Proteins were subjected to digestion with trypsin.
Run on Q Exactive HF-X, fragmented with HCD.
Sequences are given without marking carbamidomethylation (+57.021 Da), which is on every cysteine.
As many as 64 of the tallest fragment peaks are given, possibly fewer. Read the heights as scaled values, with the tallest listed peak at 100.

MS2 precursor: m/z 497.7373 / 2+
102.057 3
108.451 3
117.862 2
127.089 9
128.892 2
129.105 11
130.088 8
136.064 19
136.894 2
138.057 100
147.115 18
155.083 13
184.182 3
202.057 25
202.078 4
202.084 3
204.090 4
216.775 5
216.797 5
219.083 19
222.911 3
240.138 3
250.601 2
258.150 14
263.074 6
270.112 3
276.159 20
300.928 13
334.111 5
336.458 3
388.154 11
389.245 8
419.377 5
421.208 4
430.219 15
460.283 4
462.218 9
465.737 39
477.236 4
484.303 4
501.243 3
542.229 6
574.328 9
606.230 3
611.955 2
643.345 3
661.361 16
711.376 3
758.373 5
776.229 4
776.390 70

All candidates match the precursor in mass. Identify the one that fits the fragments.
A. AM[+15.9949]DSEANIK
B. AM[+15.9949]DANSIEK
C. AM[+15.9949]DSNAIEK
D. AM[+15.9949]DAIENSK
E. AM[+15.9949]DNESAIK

Candidate C: AM[+15.9949]DSNAIEK. Matches (b and y ions) = 7 for A, 9 for B, 11 for C, 7 for D and 6 for E.

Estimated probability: 0.99
Assignments: {"147.115": "y1", "276.159": "y2", "389.245": "y3", "460.283": "y4", "574.328": "y5", "661.361": "y6", "776.390": "y7", "462.218": "y8^2", "219.083": "b2", "334.111": "b3", "606.230": "b6", "129.105": "y1-H2O", "130.088": "y1-NH3", "258.150": "y2-H2O", "643.345": "y6-H2O", "758.373": "y7-H2O", "430.219": "y8-CH4SO^2", "155.083": "b2-CH4SO", "270.112": "b3-CH4SO", "542.229": "b6-CH4SO", "465.737": "precursor-CH4SO^2", "388.154": "int(DSNA)", "102.057": "imm(E)"}